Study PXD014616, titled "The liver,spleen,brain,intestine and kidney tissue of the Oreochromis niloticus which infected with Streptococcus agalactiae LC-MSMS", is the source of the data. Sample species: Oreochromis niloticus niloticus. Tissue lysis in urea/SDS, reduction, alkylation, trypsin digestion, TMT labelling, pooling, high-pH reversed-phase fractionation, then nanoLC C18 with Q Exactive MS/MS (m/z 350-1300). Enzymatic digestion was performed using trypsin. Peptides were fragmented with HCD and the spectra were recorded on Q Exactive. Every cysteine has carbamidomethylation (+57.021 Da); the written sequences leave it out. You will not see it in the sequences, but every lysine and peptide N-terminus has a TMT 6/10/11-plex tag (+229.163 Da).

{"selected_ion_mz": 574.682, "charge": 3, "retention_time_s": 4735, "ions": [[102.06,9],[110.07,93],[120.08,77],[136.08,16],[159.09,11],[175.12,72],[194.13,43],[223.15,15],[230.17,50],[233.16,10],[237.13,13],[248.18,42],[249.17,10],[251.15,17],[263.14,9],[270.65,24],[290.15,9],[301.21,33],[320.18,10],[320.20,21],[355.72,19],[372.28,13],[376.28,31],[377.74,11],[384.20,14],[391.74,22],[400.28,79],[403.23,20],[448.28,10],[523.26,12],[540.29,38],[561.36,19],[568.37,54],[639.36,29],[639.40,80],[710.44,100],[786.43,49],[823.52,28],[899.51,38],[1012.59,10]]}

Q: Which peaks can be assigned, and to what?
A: 175.12 y1, 290.15 y2, 403.23 y3, 540.29 y4, 270.65 y4++, 639.36 y5, 320.18 y5++, 786.43 y6, 899.51 y7, 1012.59 y8, 301.21 b1, 400.28 b2, 568.37 b4, 639.40 b5, 710.44 b6, 823.52 b7, 523.26 y4-NH3, 372.28 a2, 223.15 int. HI-CO, 237.13 int. VH, 251.15 int. HI, 384.20 int. FVH, 110.07 Imm-H, 120.08 Imm-F, 230.17 intact tag

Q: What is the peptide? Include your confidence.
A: AVPAAALLFVHIDR
Match probability: 0.99
Close rivals: -